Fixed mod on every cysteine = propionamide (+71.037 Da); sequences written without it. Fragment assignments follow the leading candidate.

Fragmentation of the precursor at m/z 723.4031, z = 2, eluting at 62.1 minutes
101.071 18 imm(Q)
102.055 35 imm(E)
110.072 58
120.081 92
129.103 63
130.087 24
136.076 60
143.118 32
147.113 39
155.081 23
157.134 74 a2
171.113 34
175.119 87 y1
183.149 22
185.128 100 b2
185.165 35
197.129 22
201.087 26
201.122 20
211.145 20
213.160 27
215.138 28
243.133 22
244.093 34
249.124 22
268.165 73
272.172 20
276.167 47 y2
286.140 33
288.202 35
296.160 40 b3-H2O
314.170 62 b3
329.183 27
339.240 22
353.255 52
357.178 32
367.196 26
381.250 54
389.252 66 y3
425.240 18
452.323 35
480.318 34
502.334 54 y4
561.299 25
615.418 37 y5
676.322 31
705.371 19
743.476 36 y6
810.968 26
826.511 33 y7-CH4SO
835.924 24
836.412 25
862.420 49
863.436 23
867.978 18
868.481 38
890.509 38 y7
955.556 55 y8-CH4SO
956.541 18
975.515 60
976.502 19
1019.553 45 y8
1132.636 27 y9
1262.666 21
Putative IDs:
#1 IAELEM[+15.9949]QLLLTR - secure, 99%
Share of listed intensity explained: 35% | Backbone bonds with an ion: 10 of 11 | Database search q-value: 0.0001 | Protein: Cytochrome P450 family 27 subfamily A member 1 (CYP27A1, F6QQE8) | Species: Bos taurus

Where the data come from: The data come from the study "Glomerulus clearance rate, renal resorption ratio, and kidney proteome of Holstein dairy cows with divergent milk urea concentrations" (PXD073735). Material from Bos taurus was analysed. Experimental condition: strain: German Holstein; material: kidney cortex and medulla; medium: total mixed ration, 15% crude protein. Proteins were proteolysed with trypsin. The data come from Q Exactive HF.